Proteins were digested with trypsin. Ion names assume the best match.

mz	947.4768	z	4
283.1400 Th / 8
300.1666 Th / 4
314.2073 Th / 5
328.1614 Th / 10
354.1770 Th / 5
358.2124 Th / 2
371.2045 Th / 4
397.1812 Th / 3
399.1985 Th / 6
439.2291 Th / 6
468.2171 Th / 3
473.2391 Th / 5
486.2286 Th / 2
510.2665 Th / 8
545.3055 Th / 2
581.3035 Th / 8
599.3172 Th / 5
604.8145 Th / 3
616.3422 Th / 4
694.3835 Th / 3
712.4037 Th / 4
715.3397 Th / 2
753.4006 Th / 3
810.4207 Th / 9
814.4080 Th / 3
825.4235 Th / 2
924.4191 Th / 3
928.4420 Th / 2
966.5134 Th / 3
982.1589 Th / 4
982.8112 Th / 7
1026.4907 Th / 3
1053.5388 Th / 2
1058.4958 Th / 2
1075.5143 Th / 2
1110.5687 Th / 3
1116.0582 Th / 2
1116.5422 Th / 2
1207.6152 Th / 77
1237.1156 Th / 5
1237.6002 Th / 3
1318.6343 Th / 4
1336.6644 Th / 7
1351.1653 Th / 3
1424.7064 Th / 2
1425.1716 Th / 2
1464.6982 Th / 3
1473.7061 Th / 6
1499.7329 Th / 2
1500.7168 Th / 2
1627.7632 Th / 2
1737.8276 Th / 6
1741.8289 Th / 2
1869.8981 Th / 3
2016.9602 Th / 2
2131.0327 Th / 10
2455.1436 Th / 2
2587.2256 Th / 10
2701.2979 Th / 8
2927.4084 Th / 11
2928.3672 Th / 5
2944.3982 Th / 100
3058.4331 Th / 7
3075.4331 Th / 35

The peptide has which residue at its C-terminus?
Arginine, i.e. R.

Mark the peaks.
y4 545.31 | y5 616.34 | y6 753.40 | y7 810.42 | y9 966.51 | y10 1053.54 | y11 1110.57 | y12 1207.62 | y13 1336.66 | y14 1499.73 | y15 1627.76 | y15^2 814.41 | y16 1741.83 | y17 1869.90 | y18 2016.96 | y19 2131.03 | y23 2587.23 | y26 2944.40 | y26^3 982.16 | y27 3075.43 | b5 328.16 | b6 399.20 | b7 486.23 | b8 599.32 | b9 712.40 | y5-NH3^2 300.17 | y13-H2O 1318.63 | y22-NH3 2455.14 | y26-NH3 2927.41 | y27-NH3 3058.43 | b7-H2O 468.22 | b8-H2O 581.30 | b9-H2O 694.38 | b10-H2O 825.42 | a6 371.20 | internal SLI 314.21 | internal PFL 358.21 | internal PFLD 473.24 | internal PFLDNQ 715.34

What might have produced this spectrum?
AGGAAASLIMPFLDNQVNFKNQYEPGSGVGHALQER - high

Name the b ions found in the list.
b5, b6, b7, b8 and b9.

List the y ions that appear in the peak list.
y4, y5, y6, y7, y9, y10, y11, y12, y13, y14, y15, y16, y17, y18, y19, y23, y26 and y27.

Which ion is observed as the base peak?
The peak at m/z 2944.3982 is assigned to y26, which represents the last 26 residues (PFLDNQVNFKNQYEPGSGVGHALQER), charge 1+.